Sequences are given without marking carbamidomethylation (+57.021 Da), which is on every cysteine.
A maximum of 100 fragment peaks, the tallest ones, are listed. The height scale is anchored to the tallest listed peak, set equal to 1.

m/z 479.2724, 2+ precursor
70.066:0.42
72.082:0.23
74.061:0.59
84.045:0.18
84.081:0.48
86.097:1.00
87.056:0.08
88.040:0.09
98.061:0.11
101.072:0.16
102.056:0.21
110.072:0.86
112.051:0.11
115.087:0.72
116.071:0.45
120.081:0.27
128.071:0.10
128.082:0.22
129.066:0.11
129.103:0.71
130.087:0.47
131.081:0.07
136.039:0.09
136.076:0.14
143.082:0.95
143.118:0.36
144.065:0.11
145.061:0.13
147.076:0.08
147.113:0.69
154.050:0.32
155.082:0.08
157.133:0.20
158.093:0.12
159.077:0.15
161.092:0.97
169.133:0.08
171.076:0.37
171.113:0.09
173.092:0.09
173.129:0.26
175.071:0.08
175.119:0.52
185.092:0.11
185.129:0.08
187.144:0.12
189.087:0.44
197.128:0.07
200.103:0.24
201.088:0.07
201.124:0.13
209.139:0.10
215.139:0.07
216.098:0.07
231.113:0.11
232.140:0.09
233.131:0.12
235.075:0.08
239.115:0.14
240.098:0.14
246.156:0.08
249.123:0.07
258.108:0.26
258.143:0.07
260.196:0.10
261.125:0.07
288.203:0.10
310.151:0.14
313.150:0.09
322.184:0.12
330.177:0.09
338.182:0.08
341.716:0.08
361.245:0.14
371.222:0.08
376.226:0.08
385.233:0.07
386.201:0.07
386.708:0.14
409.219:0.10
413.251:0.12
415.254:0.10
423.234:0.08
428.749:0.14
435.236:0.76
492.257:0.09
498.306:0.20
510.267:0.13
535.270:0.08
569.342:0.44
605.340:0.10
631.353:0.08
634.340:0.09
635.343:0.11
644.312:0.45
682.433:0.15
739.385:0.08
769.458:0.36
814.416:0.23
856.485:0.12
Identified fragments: 74.061 [a1+]; 84.081 [imm(K-NH3)]; 86.097 [imm(L/I)]; 110.072 [imm(H)]; 129.103 [y1-H2O+]; 130.087 [y1-NH3+]; 147.113 [y1+]; 161.092 [a2+]; 171.076 [b2-H2O+]; 189.087 [b2+]; 258.108 [b3-H2O+]; 260.196 [y2+]; 310.151 [internal AHT]; 341.716 [y6++]; 361.245 [y3+]; 376.226 [y7-H2O++]; 385.233 [y7++]; 409.219 [internal SIAH]; 423.234 [internal IAHT]; 428.749 [y8++]; 498.306 [y4+]; 569.342 [y5+]; 682.433 [y6+]; 769.458 [y7+]; 856.485 [y8+]
Likeliest peptide: TSSIAHTIK (confident)
Elemental formula: C41H72N12O14; Calculated monoisotopic mass: 956.5291 Da; Error: +1.2 ppm; Share of listed intensity explained: 42%; Source protein: Propionyl-CoA carboxylase beta chain, mitochondrial (pccb-1, Q20676); Location: 24-32; Neutral mass: 956.530 Da; Cleavage: one end was not made by the enzyme

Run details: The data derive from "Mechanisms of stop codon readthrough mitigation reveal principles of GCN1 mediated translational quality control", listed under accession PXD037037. Organisms in this study: Caenorhabditis elegans and Homo sapiens. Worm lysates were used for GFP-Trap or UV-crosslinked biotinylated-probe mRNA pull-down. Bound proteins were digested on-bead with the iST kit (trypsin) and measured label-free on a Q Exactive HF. Digestion protease: trypsin. Tandem mass spectra were obtained on Q Exactive HF by means of HCD fragmentation.